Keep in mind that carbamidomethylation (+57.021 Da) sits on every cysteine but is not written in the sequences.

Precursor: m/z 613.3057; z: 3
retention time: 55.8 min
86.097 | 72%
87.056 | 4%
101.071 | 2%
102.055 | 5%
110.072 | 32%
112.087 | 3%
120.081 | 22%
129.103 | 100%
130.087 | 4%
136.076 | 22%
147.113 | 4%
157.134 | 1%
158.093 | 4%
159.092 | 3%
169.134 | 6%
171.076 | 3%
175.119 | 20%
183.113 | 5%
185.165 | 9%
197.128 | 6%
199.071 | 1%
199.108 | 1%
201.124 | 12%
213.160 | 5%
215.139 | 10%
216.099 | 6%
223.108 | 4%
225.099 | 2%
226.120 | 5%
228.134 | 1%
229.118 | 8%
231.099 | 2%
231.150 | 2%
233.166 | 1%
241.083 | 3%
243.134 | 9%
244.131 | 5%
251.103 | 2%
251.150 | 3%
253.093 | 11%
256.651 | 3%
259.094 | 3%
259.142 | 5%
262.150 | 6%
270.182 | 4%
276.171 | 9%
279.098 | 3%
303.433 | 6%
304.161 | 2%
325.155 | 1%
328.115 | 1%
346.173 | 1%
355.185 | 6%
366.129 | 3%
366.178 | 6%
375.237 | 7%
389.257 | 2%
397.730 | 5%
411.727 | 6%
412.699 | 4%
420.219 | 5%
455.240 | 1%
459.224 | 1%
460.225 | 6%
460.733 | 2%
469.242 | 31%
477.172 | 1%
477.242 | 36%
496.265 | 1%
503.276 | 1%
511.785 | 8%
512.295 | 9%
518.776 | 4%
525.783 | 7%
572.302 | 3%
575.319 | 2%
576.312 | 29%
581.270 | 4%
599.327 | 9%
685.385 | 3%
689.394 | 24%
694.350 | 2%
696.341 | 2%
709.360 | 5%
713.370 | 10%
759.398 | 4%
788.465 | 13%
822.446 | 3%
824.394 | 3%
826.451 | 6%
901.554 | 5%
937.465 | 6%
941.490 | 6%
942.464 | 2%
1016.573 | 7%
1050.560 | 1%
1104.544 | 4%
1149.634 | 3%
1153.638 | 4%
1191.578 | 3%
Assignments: imm(L/I) = 86.097; imm(N) = 87.056; imm(E) = 102.055; imm(H) = 110.072; imm(R-NH3) = 112.087; imm(F) = 120.081; imm(Y) = 136.076; y(1)-NH3 = 158.093; y(1) = 175.119; y(4)^2+ = 256.651; b(2)-NH3 = 259.142; y(2) = 262.150; b(2) = 276.171; internal SYD = 366.129; y(3) = 375.237; b(3) = 389.257; y(4) = 512.295; y(5) = 599.327; y(6)-NH3 = 696.341; y(6) = 713.370; y(7) = 826.451; y(8) = 941.490; y(9) = 1104.544; y(10) = 1191.578
Possible peptides:
- FKLEESYDLNSHLSR (prob. 0.99)
Elemental formula: C81H124N22O27
Mass error: -2.9 ppm
Protein match: Serpin domain-containing protein (SERPINB1, A0ABI7ZJH1)
Order taken from the database: F1-K2
Likely co-fragmented peptide: LDKSQIHDIVLVGGSTR, charge 3, m/z 613.35; its peaks: b(2) = 229.118; y(4) = 420.219; y(5) = 477.242; b(5) = 572.302; y(6) = 576.312; b(6) = 685.385; y(7) = 689.394; y(8) = 788.465; b(7) = 822.446; y(9) = 901.554; y(10) = 1016.573; b(9) = 1050.560; b(10) = 1149.634; y(11) = 1153.638

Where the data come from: Material from Felis catus was analysed. The digest was prepared with trypsin. For these measurements the instrument was Q Exactive HF and fragmentation was done by HCD.